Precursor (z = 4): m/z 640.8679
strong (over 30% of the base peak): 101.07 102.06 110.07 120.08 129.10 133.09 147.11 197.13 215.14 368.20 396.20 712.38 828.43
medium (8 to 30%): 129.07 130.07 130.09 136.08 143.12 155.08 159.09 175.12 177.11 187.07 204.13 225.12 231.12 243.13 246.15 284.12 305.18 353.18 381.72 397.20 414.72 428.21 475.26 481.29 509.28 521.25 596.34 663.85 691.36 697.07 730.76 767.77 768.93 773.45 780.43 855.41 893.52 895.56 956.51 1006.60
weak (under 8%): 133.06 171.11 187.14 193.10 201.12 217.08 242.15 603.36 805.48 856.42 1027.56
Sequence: EIQTAVRLLLPGELAKHAVSEGTK
ID confidence: 0.99
Competing matches: none found
Modifications: none
Formula: C113H194N32O35
Share of listed intensity explained: 58%
Bonds covered: 13 of 23
Precursor neutral mass: 2559.442 Da
Stretches of unproven order: E1-I2, A5-L9, G12-L14, A18-V19, S20-E21, G22-T23
Identified fragments: y1 147.11, y3 305.18, y5 521.25, y7 691.36, y8 828.43, y8 2+ 414.72, y9 956.51, y10 1027.56, y13 2+ 663.85, y14 2+ 712.38, y14 3+ 475.26, y15 2+ 768.93, y20 3+ 697.07, y21 3+ 730.76, y22 3+ 773.45, b2 243.13, y1-H2O 129.10, y1-NH3 130.09, b2-H2O 225.12, b3-H2O 353.18, b7-H2O 780.43, b8-H2O 893.52, b9-H2O 1006.60, a1 102.06, a2 215.14, int AV-CO 143.12, int PG 155.08, int AV 171.11, int GE 187.07, int SE 217.08, int IQ 242.15, int PGE 284.12, int PGELAK 596.34, immonium Q 101.07, immonium H 110.07

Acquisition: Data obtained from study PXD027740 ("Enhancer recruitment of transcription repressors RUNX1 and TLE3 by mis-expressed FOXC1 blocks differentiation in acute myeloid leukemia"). Sample source (organism): Homo sapiens. Recorded for this sample: strain: Fujioka; material: cultured cells, crosslinked nuclear lysate; clinical group: acute myeloid leukemia; treatment: FOXC1 antibody pull-down; extract: RIME immunoprecipitate. Enzyme used for proteolysis: trypsin. MS/MS on Q Exactive, fragmentation by HCD.